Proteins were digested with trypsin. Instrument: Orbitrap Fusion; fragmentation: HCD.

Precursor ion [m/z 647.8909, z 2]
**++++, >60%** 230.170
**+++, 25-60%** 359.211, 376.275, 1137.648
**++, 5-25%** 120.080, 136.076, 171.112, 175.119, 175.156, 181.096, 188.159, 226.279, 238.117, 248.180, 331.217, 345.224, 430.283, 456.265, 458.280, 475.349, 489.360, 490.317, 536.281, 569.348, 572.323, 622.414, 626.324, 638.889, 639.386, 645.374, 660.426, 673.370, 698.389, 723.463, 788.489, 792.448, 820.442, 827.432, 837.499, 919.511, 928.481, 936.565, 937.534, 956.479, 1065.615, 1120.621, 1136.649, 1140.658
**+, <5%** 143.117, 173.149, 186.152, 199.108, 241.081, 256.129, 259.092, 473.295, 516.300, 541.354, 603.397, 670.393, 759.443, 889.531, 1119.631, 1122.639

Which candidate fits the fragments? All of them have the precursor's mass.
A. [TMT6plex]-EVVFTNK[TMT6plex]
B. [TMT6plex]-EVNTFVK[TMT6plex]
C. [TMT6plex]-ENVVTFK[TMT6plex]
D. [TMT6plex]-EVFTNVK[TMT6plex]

The peptide is [TMT6plex]-EVNTFVK[TMT6plex] (B). A count of matched b and y ions gives 7 for A, 12 for B, 6 for C and 8 for D.

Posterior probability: 99%
Fragment assignments:
immonium F: 120.080
tag ion: 230.170
a1+: 331.217
b1+: 359.211
y1+: 376.275
a2+: 430.283
b2+: 458.280
y2+: 475.349
b3+: 572.323
y3+: 622.414
precursor-H2O++: 638.889
precursor-NH3++: 639.386
a4+: 645.374
b4+: 673.370
y4+: 723.463
a5+: 792.448
b5+: 820.442
y5+: 837.499
b6+: 919.511
y6+: 936.565